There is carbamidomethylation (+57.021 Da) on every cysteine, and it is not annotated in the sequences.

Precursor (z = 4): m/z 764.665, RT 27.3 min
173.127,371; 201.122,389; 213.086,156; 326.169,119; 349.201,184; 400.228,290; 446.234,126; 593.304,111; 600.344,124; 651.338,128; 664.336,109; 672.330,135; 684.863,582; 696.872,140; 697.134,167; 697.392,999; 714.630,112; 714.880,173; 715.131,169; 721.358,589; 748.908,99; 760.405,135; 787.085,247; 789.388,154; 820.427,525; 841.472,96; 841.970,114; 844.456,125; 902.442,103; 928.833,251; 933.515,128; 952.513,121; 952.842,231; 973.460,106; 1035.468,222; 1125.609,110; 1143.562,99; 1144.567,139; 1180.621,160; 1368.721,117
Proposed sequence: SLAPFDREPFTLGKKPPFSDKPSIPAGR - good, 90%
Modified residues: none; Formula: C141H219N37O39; Matched intensity: 62%; Protein: Lymphocyte cytosolic protein 2 (LCP2, Q13094); Species: Homo sapiens; Measured neutral mass: 3054.631 Da; Residues the ladder does not order: S1-L2, P4-L12, G13-K14, P16-K21, S23-I24, P25-R28
What each peak is: 697.39: y7, 684.86: y13(2+), 201.12: b2, 173.13: a2, 400.23: y4, 928.83: y25(3+), 787.09: b21(3+), 952.84: y26(3+) 13C, 349.20: y7(2+), 714.88: y26(4+) 13C, 715.13: y26(4+) 13C2, 696.87: y25(4+), 672.33: internal-PPFSDK, 760.41: prec-NH3(4+), 844.46: b15(2+), 600.34: y6, 952.51: y26(3+), 1368.72: y13, 841.97: y16(2+) 13C, 714.63: y26(4+), 748.91: y14(2+), 841.47: y16(2+)

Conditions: The material is from Homo sapiens. Experimental condition: strain: HEK293T; material: virus-like particles; genotype: GAG-unrelated bait (control). The proteins underwent trypsin digestion. The method of fragmentation was HCD.